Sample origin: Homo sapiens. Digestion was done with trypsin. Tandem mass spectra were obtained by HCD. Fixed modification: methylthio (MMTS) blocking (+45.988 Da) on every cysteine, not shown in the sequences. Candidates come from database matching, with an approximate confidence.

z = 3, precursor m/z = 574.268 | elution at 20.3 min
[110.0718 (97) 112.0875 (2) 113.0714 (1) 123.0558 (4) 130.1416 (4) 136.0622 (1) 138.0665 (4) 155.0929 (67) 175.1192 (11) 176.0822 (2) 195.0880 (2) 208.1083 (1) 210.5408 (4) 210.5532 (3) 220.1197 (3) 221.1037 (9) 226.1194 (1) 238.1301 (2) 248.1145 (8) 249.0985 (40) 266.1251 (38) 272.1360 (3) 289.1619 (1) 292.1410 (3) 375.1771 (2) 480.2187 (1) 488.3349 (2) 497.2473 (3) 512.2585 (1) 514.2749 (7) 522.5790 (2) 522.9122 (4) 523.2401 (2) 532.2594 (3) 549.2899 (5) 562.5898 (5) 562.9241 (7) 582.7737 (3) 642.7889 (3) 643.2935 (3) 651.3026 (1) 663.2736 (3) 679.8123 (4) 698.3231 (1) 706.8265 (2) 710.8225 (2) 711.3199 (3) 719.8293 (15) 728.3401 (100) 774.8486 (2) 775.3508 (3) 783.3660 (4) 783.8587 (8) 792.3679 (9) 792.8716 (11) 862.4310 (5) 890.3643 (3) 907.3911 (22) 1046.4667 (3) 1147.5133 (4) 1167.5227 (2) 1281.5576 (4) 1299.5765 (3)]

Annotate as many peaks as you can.
175.1192 y1 +R | 289.1619 y2 +N | 514.2749 y4 +PQ | 663.2736 y5 +C | 907.3911 y7 +PF | 582.7737 y9++ +TR | 651.3026 y10++ +H | 679.8123 y11++ +G | 728.3401 y12++ +P | 792.3679 y13++ +Q | 266.1251 b2 +HQ | 272.1360 y2-NH3 | 497.2473 y4-NH3 | 890.3643 y7-NH3 | 1046.4667 y8-NH3 | 1147.5133 y9-NH3 | 642.7889 y10-NH3++ | 719.8293 y12-NH3++ | 783.3660 y13-H2O++ | 783.8587 y13-NH3++ | 248.1145 b2-H2O | 249.0985 b2-NH3 | 238.1301 a2 | 195.0880 int GH | 226.1194 int QP | 292.1410 int PGH | 549.2899 int PGHTR | 110.0718 H immonium | 112.0875 R-NH3 immonium | 643.2935 y10-NH3++ M+1 | 792.8716 y13++ M+1

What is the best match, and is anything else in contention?
HQPGHTRPFCPQNR
Probability: 99%

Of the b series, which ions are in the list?
b2.

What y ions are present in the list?
y1, y2, y4, y5, y7, y9, y10, y11, y12 and y13.